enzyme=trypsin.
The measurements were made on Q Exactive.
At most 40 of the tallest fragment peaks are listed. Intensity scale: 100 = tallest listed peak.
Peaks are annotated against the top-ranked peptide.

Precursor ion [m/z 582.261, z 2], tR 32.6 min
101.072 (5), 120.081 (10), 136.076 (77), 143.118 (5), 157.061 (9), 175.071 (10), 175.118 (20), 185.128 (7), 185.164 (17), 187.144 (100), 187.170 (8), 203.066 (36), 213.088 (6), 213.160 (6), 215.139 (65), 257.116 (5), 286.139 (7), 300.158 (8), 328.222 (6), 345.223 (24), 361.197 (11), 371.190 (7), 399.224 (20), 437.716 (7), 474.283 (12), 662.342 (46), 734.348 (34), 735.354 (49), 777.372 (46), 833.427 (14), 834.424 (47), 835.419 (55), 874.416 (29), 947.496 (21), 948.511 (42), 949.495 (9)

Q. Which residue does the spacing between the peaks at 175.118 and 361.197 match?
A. Gap 186.079: tryptophan (W), residue mass 186.079.

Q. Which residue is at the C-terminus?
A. R, that is, arginine.

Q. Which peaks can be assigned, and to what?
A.
mz,ion
175.118,y1 +R
361.197,y2 +W
474.283,y3 +I
662.342,y5 +GM
777.372,y6 +D
874.416,y7 +P
437.716,y7²⁺
203.066,b2 +SD
175.071,a2

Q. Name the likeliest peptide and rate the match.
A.
* SDSPDGMIWR, probability 0.99

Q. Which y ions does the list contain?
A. y1, y2, y3, y5, y6 and y7.